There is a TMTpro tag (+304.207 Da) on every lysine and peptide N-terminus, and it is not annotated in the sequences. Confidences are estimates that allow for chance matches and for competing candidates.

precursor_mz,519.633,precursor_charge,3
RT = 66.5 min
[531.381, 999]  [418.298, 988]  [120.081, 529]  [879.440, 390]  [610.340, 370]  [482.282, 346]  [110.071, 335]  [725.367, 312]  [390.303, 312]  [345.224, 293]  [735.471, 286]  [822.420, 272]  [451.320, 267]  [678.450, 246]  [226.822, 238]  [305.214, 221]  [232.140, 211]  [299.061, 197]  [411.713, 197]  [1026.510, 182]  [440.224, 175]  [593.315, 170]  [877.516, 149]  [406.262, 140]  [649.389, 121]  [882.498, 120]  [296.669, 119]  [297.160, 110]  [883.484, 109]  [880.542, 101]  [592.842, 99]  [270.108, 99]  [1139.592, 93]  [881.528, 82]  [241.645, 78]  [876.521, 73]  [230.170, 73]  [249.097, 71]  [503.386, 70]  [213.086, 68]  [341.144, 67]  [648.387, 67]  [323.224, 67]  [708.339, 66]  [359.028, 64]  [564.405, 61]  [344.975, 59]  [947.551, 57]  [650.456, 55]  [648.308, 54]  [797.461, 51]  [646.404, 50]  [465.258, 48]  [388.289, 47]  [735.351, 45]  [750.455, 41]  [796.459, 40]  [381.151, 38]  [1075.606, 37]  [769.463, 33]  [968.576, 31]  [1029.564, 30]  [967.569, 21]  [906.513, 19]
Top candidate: ILFGPDQHLGR (confidence 0.99)
Intensity explained: 74%
Cleavages seen: 9 of 10
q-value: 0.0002
Source protein: Quinolinate synthase (nadA, Q6MH28)
Protein's organism: Bdellovibrio bacteriovorus
Peaks accounted for: H immonium 110.071 | F immonium 120.081 | PD internal 213.086 | y_2 232.140 | y_4^2+ 241.645 | GPD internal 270.108 | y_5-17^2+ 297.160 | tag ion 305.214 | PDQ internal 341.144 | y_3 345.224 | DQH internal 381.151 | a_1 390.303 | y_7^2+ 411.713 | b_1 418.298 | y_8^2+ 440.224 | y_4-17 465.258 | y_4 482.282 | a_2 503.386 | b_2 531.381 | y_5-17 593.315 | y_5 610.340 | PDQHLG internal 648.308 | a_3 650.456 | b_3 678.450 | y_6-17 708.339 | y_6 725.367 | b_4 735.471 | y_7 822.420 | y_8 879.440 | b_6 947.551 | y_9 1026.510 | b_7 1075.606 | y_10 1139.592

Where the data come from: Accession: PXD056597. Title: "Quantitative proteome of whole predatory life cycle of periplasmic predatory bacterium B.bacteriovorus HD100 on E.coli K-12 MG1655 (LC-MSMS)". organism=Bdellovibrio bacteriovorus HD100. Conditions of this sample: strain: HD100 and K-12 MG1655; material: cell pellet; genotype: wild type; medium: Ca/HEPES buffer. The proteins were cleaved with trypsin. The measurements were made on Orbitrap Fusion Lumos.